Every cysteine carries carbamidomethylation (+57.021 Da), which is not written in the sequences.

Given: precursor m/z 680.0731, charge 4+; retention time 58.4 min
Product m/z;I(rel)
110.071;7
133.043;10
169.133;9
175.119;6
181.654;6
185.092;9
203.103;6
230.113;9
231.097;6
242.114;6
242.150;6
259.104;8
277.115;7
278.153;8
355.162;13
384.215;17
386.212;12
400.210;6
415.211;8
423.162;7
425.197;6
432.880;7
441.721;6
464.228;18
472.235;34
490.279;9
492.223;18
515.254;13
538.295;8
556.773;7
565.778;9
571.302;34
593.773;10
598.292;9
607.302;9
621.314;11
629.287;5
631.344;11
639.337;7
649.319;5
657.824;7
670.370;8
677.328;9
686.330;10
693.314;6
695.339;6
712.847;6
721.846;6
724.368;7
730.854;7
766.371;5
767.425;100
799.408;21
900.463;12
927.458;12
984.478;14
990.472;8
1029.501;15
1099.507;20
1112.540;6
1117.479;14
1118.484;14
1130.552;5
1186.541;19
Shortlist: {"PEQHPPITETTTGAASN(+0.98)GCPVVGHMK": "confident, 99%"}
PTMs: deamidation on N17
Molecular formula: C114H181N33O40S2
Mass error: +1.8 ppm
Share of listed intensity explained: 76%
Cleavages seen: 20 of 25
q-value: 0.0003
Source protein: Catalase-peroxidase (katG, P9WIE5)
Position in protein: 2-27
Organism: Mycobacterium tuberculosis
Stretches of unproven order: P1-Q3, M25-K26
Assigned peaks: 278.153 = y2 +MK, 415.211 = y3 +H, 472.235 = y4 +G, 571.302 = y5 +V, 670.370 = y6 +V, 767.425 = y7 +P, 384.215 = y7^2, 927.458 = y8 +C, 464.228 = y8^2, 984.478 = y9 +G, 1099.507 = y10 +N(+0.98), 1186.541 = y11 +S, 593.773 = y11^2, 629.287 = y12^2 +A, 693.314 = y14^2 +GA, 355.162 = b3 +PEQ, 492.223 = b4 +H, 686.330 = b6 +PP, 799.408 = b7 +I, 400.210 = b7^2, 900.463 = b8 +T, 1029.501 = b9 +E, 515.254 = b9^2, 1130.552 = b10 +T, 565.778 = b10^2, 695.339 = b13^2 +TTG, 730.854 = b14^2 +A, 766.371 = b15^2 +A, 441.721 = b8-18^2, 1112.540 = b10-18, 556.773 = b10-18^2, 607.302 = b11-18^2, 657.824 = b12-18^2, 721.846 = b14-18^2, 185.092 = int. TT-18, 203.103 = int. TT, 230.113 = int. TGA, 231.097 = int. TE, 425.197 = int. VGHM, 490.279 = int. PVVGH, 639.337 = int. PPITET, 110.071 = Imm-H, 133.043 = Imm-C(cam)

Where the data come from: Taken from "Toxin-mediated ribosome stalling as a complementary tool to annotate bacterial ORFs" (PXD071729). Source organism: Mycobacterium tuberculosis H37Rv. For digestion, trypsin was used. Measurements were performed with Orbitrap Eclipse as the instrument.